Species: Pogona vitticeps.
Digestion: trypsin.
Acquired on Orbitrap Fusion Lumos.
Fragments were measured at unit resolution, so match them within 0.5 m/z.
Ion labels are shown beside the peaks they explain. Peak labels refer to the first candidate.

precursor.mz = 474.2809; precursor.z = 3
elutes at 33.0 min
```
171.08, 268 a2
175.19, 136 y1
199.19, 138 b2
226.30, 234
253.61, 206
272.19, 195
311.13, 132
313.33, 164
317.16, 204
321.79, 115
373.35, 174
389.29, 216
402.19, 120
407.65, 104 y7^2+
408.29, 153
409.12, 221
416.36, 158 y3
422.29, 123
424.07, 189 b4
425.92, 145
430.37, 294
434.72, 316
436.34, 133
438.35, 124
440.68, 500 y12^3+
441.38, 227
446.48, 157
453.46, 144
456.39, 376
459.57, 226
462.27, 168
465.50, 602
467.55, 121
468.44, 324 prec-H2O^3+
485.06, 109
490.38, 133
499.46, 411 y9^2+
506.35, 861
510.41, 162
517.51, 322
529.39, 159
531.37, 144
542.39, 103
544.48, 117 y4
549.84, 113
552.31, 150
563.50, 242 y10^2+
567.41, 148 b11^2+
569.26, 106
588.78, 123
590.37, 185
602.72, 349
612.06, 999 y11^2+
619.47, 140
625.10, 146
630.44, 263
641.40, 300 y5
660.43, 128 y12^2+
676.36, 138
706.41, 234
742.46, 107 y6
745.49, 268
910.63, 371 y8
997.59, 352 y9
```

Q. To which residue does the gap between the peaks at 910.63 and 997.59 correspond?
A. Observed 86.96, residue mass 87.03, matched to serine (S).

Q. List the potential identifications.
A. TPPKSPATPKQLR
How sure: firm, 99%

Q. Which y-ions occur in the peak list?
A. y1, y3, y4, y5, y6, y7, y8, y9, y10, y11 and y12.

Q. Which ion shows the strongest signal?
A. The ion at m/z 612.06 is y11^2+, corresponding to the last 11 residues (PKSPATPKQLR), charge 2+.